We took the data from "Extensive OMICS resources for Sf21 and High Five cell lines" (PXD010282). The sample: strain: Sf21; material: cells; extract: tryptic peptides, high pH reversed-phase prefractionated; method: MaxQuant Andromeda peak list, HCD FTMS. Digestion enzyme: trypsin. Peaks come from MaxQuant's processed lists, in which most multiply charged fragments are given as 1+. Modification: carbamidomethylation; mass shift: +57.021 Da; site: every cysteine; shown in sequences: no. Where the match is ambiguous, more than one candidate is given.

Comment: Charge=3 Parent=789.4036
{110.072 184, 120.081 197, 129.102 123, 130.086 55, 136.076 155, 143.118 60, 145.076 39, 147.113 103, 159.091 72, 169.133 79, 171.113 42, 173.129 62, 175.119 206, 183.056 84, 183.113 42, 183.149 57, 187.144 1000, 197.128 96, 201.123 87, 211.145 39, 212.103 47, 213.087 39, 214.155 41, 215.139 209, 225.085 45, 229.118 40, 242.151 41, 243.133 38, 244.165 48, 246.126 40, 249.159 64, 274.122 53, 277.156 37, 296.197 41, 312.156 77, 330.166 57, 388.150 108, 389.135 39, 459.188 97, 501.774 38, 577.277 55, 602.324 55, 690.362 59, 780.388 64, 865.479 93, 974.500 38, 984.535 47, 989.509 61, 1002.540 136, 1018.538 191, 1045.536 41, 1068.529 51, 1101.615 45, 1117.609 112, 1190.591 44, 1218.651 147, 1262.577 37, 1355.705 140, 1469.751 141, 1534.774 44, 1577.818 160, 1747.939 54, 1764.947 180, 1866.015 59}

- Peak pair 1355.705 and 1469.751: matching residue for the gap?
  The distance between the peaks is 114.046, which fits the residue mass of asparagine (N), 114.043.

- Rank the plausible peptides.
  TLNGDTPVVNHTVSQLLCIER
Assignment confidence: very likely, 90%

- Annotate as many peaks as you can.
  175.119	y1
577.277	y4
690.362	y5
1018.538	y8
1117.609	y9
1218.651	y10
1355.705	y11
1469.751	y12
1764.947	y15
215.139	b2
197.128	b2-H2O
312.156	b3-NH3
780.388	b8-H2O
187.144	a2
173.129	TV-CO internal
183.113	TV-H2O internal
201.123	TV internal
214.155	QL-CO internal
242.151	QL internal
243.133	IE internal
246.126	LC-CO internal
274.122	LC internal
296.197	PVV internal
388.150	NGDT internal
110.072	immonium H